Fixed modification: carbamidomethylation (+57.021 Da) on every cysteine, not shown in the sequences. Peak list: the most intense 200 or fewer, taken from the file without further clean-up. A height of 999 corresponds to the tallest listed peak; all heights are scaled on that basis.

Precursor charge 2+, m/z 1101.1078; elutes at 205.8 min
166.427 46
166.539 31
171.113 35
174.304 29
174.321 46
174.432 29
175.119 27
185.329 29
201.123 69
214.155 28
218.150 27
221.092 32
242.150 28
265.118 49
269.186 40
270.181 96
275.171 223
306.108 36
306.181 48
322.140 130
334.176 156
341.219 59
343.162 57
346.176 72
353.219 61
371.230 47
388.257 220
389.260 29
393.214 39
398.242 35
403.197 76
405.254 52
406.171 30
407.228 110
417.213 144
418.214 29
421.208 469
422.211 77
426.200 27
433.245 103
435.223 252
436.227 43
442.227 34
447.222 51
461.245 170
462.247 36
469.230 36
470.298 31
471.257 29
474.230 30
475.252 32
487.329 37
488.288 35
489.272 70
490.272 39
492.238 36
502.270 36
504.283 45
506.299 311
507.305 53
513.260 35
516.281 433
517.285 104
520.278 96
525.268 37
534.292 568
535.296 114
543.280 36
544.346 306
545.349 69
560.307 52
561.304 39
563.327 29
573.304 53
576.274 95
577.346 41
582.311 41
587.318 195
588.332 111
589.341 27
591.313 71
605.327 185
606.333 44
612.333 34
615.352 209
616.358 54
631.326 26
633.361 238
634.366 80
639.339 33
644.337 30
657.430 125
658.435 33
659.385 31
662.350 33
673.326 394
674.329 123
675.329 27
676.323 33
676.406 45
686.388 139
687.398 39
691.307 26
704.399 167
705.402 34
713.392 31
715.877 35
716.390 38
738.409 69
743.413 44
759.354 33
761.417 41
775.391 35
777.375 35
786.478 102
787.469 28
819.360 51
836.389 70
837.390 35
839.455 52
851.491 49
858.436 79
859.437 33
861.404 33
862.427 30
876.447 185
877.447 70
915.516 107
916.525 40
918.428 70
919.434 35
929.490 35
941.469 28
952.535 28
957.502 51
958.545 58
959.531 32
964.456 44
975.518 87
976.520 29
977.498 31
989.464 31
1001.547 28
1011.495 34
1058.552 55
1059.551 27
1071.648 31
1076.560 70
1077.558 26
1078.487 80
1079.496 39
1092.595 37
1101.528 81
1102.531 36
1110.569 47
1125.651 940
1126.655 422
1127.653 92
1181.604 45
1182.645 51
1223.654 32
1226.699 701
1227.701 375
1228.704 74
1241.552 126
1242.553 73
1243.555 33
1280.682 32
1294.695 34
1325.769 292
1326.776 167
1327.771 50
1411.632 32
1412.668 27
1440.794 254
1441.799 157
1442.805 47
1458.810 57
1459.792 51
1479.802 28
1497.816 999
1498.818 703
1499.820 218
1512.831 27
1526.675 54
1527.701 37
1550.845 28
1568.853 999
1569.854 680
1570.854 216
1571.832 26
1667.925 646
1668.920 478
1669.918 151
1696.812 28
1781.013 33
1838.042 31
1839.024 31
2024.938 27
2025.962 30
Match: VTYGIVAGDVTPIEEIGVIGAK (confidence 99%)
PTMs: none
Formula: C100H165N23O32
Monoisotopic mass: 2200.1991 Da
Precursor error: +0.9 ppm
Neutral mass: 2200.201 Da
Order not shown by the fragments: V1-T2, P12-I13, A21-K22
Fragment annotation:
218.150,y2 +AK
275.171,y3 +G
388.257,y4 +I
487.329,y5 +V
544.346,y6 +G
657.430,y7 +I
786.478,y8 +E
915.516,y9 +E
1125.651,y11 +PI
563.327,y11²⁺
1226.699,y12 +T
1325.769,y13 +V
1440.794,y14 +D
1497.816,y15 +G
1568.853,y16 +A
1667.925,y17 +V
1781.013,y18 +I
1838.042,y19 +G
201.123,b2 +VT
421.208,b4 +YG
534.292,b5 +I
633.361,b6 +V
704.399,b7 +A
761.417,b8 +G
876.447,b9 +D
975.518,b10 +V
1076.560,b11 +T
371.230,y4-NH3
470.298,y5-NH3
1479.802,y15-H2O
1550.845,y16-H2O
346.176,b3-H2O
403.197,b4-H2O
516.281,b5-H2O
615.352,b6-H2O
686.388,b7-H2O
743.413,b8-H2O
858.436,b9-H2O
957.502,b10-H2O
1058.552,b11-H2O
393.214,a4
506.299,a5
676.406,a7
1092.595,p-NH3²⁺
171.113,GI internal
221.092,YG internal
242.150,IGA internal
265.118,TY internal
270.181,GIV internal
322.140,TYG internal
334.176,YGI internal
341.219,GIVA internal
343.162,VAGD internal
433.245,YGIV internal
435.223,TYGI internal
469.230,PIEE internal
582.311,PIEEI internal
639.339,PIEEIG internal
389.260,y4 M+1
422.211,b4 M+1
436.227,TYGI internal M+1
507.305,a5 M+1
517.285,b5-H2O M+1
535.296,b5 M+1
545.349,y6 M+1
616.358,b6-H2O M+1
634.366,b6 M+1
658.435,y7 M+1
705.402,b7 M+1
859.437,b9-H2O M+1
877.447,b9 M+1
916.525,y9 M+1
976.520,b10 M+1
1059.551,b11-H2O M+1
1077.558,b11 M+1
1126.655,y11 M+1
1127.653,y11 M+2
1227.701,y12 M+1
1228.704,y12 M+2
1326.776,y13 M+1
1327.771,y13 M+2
1441.799,y14 M+1
1442.805,y14 M+2
1498.818,y15 M+1
1499.820,y15 M+2
1569.854,y16 M+1
1570.854,y16 M+2
1668.920,y17 M+1
1669.918,y17 M+2

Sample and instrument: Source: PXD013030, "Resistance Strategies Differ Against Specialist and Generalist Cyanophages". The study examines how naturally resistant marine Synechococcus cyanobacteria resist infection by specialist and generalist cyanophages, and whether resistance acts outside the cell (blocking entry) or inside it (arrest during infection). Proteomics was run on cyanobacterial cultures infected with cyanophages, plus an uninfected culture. Sample conditions: organism: Synechococcus; treatment: cyanophage infection. Enzyme used for proteolysis: trypsin. MS2 spectra: HCD, acquired on Q Exactive.